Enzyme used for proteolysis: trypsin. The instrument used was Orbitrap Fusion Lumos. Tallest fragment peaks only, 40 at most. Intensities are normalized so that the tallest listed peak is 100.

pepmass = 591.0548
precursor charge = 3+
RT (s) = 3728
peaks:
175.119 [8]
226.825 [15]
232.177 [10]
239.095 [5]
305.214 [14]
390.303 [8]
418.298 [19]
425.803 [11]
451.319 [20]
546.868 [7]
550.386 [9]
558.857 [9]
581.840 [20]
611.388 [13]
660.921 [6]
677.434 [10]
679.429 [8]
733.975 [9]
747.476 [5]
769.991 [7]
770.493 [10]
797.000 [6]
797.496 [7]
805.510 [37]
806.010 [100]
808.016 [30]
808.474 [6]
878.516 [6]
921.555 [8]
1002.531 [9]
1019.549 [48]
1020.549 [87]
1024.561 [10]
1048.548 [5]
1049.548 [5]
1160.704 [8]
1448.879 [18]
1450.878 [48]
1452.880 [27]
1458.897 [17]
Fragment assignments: whole tag (305.214), a1+ (390.303), b1+ (418.298), b2++ (425.803), y1+ (451.319), b4++ (546.868), y2+ (550.386), b5++ (611.388), b6++ (660.921), y6++ (677.434), y3+ (679.429), y4+ (808.474), y5+ (921.555)
Potential peptides:
* [+304.2071]-IK[+304.2071]LEEVK[+304.2071], probability 0.99
PTMs: a TMTpro tag on the N-terminus, a TMTpro tag on K2 and a TMTpro tag on K7
Error: -0.6 ppm
Backbone bonds with an ion: 6 of 6
Residues the ladder does not order: none